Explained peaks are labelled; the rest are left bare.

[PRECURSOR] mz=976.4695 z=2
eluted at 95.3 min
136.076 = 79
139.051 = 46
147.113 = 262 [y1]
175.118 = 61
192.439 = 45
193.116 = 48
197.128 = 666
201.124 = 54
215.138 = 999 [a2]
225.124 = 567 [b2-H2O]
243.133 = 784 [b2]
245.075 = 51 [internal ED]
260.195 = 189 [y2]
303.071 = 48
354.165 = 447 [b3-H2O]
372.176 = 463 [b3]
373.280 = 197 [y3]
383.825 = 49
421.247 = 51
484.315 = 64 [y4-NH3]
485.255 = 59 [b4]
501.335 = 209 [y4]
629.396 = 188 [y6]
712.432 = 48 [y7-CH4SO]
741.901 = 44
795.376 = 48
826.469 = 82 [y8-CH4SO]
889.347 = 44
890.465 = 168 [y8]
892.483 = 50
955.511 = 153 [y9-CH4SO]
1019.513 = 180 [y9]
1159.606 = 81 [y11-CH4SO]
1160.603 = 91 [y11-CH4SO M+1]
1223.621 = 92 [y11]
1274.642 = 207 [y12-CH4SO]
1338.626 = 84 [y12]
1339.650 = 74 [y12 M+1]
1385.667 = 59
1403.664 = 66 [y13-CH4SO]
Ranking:
1. EIELEDGFENM(ox)GAQLIK (near certain)
Modified residues: oxidation on M11
Molecular formula: C84H134N20O31S
Monoisotopic mass: 1950.9245 Da
Share of listed intensity explained: 81%
Backbone bonds with an ion: 12 of 16
Measured neutral mass: 1950.924 Da
Order not shown by the fragments: E1-I2, G7-F8, N10-M11, G12-A13

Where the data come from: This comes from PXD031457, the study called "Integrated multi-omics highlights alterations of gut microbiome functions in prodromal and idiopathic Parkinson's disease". Sample conditions: organism: human gut metagenome; material: feces. The proteins were cleaved with trypsin. Instrument: Q Exactive HF.